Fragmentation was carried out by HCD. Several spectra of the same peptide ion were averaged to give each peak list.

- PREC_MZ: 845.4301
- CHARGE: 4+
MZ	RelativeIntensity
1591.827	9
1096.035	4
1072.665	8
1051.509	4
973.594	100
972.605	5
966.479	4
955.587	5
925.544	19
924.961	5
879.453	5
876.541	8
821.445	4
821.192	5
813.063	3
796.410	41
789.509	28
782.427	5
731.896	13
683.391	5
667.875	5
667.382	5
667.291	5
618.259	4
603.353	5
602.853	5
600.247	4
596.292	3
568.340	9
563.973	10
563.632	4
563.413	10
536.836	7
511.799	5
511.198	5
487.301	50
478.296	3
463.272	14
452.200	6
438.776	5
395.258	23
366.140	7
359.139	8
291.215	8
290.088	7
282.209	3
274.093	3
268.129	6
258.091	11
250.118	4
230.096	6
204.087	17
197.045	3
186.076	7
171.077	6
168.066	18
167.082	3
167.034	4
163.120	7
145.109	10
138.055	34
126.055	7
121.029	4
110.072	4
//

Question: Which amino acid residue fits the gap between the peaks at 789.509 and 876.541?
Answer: Taking the difference yields 87.032, in agreement with serine (S), residue mass 87.032.

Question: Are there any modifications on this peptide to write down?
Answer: Yes. Modification(s): an iTRAQ 4-plex tag on the N-terminus, an iTRAQ 4-plex tag on K3, phosphorylation on S8, carbamidomethylation on C13, an iTRAQ 4-plex tag on K23 and an iTRAQ 4-plex tag on K24.

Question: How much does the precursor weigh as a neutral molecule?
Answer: 3377.691 Da; that is (m/z − 1.00728) times 4.

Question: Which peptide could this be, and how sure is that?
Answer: [+144.1021]-HIK[+144.1021]EEPLS[+79.9663]EEEPC[+57.0215]TSTAVPSPEK[+144.1021]K[+144.1021]
Match probability: 99%
Other possibilities: none found

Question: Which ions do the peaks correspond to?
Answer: {"291.215": "y1", "563.413": "y2", "282.209": "y2++", "789.509": "y4", "876.541": "y5", "438.776": "y5++", "973.594": "y6", "487.301": "y6++", "1072.665": "y7", "536.836": "y7++", "563.973": "y13+++", "395.258": "b2", "925.544": "b5", "463.272": "b5++", "511.799": "b6++", "568.340": "b7++", "596.292": "b12+++", "955.587": "y6-H2O", "602.853": "b8-H3PO4++", "731.896": "b10-H3PO4++", "1591.827": "b11-H3PO4", "796.410": "b11-H3PO4++", "924.961": "b13-H3PO4++", "230.096": "int(PC[+57.0215]-CO)", "258.091": "int(PC[+57.0215])", "359.139": "int(PC[+57.0215]T)", "618.259": "int(PC[+57.0215]TSTA)", "683.391": "int(PSPEK[+144.1021])", "110.072": "Imm-H", "145.109": "whole tag", "603.353": "b8-H3PO4++ isotope"}

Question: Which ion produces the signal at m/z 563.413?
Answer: The signal at m/z 563.413 corresponds to y2, namely the last 2 residues (KK), charge 1+.

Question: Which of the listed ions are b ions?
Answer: b2, b5, b6, b7 and b12.